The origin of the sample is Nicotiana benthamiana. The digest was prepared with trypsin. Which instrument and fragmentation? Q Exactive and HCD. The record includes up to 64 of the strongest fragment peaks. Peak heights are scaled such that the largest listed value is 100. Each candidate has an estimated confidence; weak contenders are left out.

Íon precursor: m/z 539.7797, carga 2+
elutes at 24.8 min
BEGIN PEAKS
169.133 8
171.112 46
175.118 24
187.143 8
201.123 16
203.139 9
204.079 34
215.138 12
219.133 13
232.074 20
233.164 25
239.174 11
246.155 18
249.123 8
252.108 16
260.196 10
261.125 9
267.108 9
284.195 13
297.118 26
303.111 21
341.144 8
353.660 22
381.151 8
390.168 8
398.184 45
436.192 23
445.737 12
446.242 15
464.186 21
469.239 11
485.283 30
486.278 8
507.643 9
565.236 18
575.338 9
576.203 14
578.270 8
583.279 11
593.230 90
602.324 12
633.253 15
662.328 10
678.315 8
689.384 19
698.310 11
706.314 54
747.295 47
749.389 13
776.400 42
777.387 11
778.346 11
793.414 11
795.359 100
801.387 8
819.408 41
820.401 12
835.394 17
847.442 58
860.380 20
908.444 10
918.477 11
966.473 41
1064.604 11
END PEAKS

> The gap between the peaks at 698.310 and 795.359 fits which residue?
Spacing 97.049 -> proline (P), residue mass 97.053.

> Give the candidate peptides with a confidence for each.
- GLLPDNHELA, probability 0.99

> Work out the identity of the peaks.
795.359 -> y7 | 593.230 -> int. PDNHE | 706.314 -> int. PDNHEL | 171.112 -> b2 | 398.184 -> y7 2+ | 464.186 -> int. PDNH | 284.195 -> b3 | 698.310 -> y6 | 469.239 -> y4 | 583.279 -> y5 | 908.444 -> y8 | 203.139 -> y2 | 341.144 -> y6-NH3 2+ | 381.151 -> int. NHE